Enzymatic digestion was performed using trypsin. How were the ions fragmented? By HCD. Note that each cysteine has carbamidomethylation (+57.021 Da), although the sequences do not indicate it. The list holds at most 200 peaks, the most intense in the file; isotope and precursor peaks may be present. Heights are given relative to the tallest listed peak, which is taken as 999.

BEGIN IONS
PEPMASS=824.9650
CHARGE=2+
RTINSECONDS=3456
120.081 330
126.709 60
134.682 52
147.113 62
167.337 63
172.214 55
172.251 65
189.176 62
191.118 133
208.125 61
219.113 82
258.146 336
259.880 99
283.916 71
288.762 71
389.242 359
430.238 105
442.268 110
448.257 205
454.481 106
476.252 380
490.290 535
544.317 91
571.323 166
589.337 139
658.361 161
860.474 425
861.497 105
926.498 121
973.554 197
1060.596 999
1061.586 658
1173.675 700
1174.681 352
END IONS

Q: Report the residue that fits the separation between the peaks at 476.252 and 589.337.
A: Observed difference: 113.085. Matching residue: leucine or isoleucine (L/I). Residue mass: 113.084.

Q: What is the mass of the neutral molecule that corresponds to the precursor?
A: Neutral mass = 2 × (m/z − 1.00728) = 1647.915 Da.

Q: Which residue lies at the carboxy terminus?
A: It is lysine (K).

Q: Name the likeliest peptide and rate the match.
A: {"AFSGLLSLEQLTLEK": "almost certain"}

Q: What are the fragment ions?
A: 120.081 (imm(F)), 147.113 (y1), 191.118 (a2), 219.113 (b2), 258.146 (y2-H2O), 389.242 (y3), 448.257 (a5), 476.252 (b5), 490.290 (y4), 571.323 (b6-H2O), 589.337 (b6), 658.361 (b7-H2O), 860.474 (y7), 973.554 (y8), 1060.596 (y9), 1173.675 (y10), 1174.681 (y10 M+1)